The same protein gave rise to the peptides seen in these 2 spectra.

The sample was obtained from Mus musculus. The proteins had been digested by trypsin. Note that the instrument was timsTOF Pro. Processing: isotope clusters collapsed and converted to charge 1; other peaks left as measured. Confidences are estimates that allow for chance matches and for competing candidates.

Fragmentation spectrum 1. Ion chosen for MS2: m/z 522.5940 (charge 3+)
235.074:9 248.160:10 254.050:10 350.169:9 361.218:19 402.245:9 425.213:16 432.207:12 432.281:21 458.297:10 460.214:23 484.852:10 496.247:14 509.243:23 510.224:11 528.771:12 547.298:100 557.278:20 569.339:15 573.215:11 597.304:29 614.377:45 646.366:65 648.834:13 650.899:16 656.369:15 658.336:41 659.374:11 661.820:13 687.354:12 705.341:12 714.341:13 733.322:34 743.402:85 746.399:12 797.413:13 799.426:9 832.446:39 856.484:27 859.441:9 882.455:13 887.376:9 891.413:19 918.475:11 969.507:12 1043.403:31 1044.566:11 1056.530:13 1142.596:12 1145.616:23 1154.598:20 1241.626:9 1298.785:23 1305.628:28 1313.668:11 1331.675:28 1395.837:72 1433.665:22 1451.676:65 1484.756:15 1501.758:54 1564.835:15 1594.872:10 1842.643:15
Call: SM[Oxidation]WTSTISSHLATK (confident, 99%)
Assignments:
235.07,b2
248.16,y2
432.28,y4
569.34,y5
656.37,y6
743.40,y7
856.48,y8
1044.57,y10
1145.62,y11

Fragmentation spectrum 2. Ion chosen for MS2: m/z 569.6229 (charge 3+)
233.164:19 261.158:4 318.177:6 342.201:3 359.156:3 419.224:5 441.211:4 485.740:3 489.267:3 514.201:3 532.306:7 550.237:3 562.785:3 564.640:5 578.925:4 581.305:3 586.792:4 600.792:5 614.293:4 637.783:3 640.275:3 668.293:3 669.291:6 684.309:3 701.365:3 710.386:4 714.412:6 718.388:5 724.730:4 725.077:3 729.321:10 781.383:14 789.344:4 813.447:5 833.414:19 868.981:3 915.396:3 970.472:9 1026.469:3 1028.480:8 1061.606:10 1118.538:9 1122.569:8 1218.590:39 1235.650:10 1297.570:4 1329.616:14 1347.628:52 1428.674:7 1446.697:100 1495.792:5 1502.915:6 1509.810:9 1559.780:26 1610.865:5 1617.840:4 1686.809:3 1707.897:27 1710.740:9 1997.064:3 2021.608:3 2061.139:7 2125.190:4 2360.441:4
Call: FLVETFHDWITGNK (confident, 99%)
Assignments:
233.16,a2
261.16,b2
318.18,y3
342.20,int. LVE
419.22,y4
485.74,y8^2+
489.27,b4
532.31,y5
600.79,y10-H2O^2+
701.37,y6-NH3
718.39,y6
833.41,y7
970.47,y8
1218.59,y10
1329.62,y11-H2O
1347.63,y11
1446.70,b12
1559.78,y13

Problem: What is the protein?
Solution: Dihydropteridine reductase (Qdpr, Q8BVI4).

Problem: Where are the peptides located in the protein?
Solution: SMWTSTISSHLATK (108-121), FLVETFHDWITGNK (204-217).

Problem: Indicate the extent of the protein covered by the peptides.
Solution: Coverage: 28 of 241 residues, 12%.